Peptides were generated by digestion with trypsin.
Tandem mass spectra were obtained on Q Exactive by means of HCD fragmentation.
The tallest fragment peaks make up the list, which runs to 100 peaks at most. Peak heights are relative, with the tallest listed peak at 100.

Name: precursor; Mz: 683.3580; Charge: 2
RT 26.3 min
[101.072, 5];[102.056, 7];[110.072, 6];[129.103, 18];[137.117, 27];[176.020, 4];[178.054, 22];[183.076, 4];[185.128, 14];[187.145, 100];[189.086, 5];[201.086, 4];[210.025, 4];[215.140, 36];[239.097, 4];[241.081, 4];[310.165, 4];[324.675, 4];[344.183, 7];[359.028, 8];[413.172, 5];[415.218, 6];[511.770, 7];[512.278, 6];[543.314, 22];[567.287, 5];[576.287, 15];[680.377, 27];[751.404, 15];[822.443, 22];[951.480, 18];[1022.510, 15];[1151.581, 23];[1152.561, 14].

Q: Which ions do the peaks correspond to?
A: 185.13 -> y1 +R[+10.0083], 543.31 -> y5, 680.38 -> y6 +H, 751.40 -> y7 +A, 822.44 -> y8 +A, 951.48 -> y9 +E, 1022.51 -> y10 +A, 511.77 -> y10^2, 1151.58 -> y11 +E, 576.29 -> y11^2, 215.14 -> b2 +TI, 344.18 -> b3 +E, 415.22 -> b4 +A, 567.29 -> y11-H2O^2, 187.15 -> a2, 183.08 -> EA-H2O internal, 201.09 -> EA internal, 102.06 -> Imm-E, 110.07 -> Imm-H

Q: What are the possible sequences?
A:
* TIEAEAAHGTVTR[+10.0083] (99%)

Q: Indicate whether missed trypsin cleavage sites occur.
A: Missed cleavages: none.

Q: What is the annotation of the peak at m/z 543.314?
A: It is y5 at m/z 543.314: the last 5 residues (GTVTR), charge 1+.